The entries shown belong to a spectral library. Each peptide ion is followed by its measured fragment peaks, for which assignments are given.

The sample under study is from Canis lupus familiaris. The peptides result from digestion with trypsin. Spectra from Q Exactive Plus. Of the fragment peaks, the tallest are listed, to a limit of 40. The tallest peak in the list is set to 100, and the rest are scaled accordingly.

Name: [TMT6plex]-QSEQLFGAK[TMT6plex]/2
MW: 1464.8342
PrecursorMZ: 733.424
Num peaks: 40
102.055 24 immonium E
120.081 9 immonium F
133.043 14
171.076 9
184.097 11
199.071 10
230.170 100 whole tag
244.165 21
247.128 9
330.234 11 a1+
344.181 39
358.228 21 b1+
376.275 64 y1+
401.204 13
415.699 10
447.312 98 y2+
472.297 15
504.334 20 y3+
560.397 23
574.302 13 b3+
576.265 10
632.327 10
651.402 15 y4+
702.361 19 b4+
720.427 12
761.372 18
815.445 13 b5+
830.393 12
835.452 16
848.401 23
919.437 21
939.408 17
1048.482 21
1068.450 14
1108.617 9 y8+
1125.469 13
1307.712 10
1308.712 15
1310.721 11
1311.724 12
Match confidence: 99%

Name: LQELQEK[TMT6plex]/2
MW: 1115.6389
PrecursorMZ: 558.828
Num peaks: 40
101.071 20 immonium Q
102.055 8 immonium E
110.072 42
116.071 17
120.081 8
133.043 12
136.076 12
141.102 14
158.093 9
161.092 20
169.097 11
169.134 44
175.119 36
189.088 8
197.129 23
208.097 14
215.139 9
225.124 38 b2-NH3+
230.171 100 whole tag
240.098 9 QE-H2O internal
241.082 11
242.150 93 b2+
258.109 19 QE internal
308.188 8
354.165 14 b3-NH3+
371.193 45 b3+
376.276 78 y1+
402.256 14
464.741 10
493.281 8 y6-H2O++
501.326 11
505.319 69 y2+
616.352 26 y3-NH3+
617.327 16
633.377 60 y3+
732.352 35
746.461 38 y4+
831.419 24
875.506 49 y5+
928.479 15
Match confidence: 99%

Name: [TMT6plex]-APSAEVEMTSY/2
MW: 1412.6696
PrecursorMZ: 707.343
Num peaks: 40
102.055 32 immonium E
104.053 32 immonium M
110.072 22
120.081 10
136.076 29 immonium Y
161.092 10 TS-CO internal
165.055 6
171.077 12 TS-H2O internal
175.119 12
182.081 28 y1+
188.159 7
189.087 14 TS internal
215.085 8 MT-H2O internal
223.107 7
229.117 13 EV internal
230.170 77 whole tag
233.095 9 MT internal
243.079 8
269.113 22 y2+
273.212 12 a1+
301.207 34 b1+
326.117 8
343.189 10
344.127 6
376.275 23
392.723 11
433.298 7
485.294 7 b3+
505.321 6
548.264 7
556.329 19 b4+
576.267 16
657.375 10 a5+
685.371 100 b5+
746.443 9
784.440 34 b6+
885.486 8 a7+
913.482 52 b7+
982.528 10
1044.519 10 b8+
Match confidence: 99%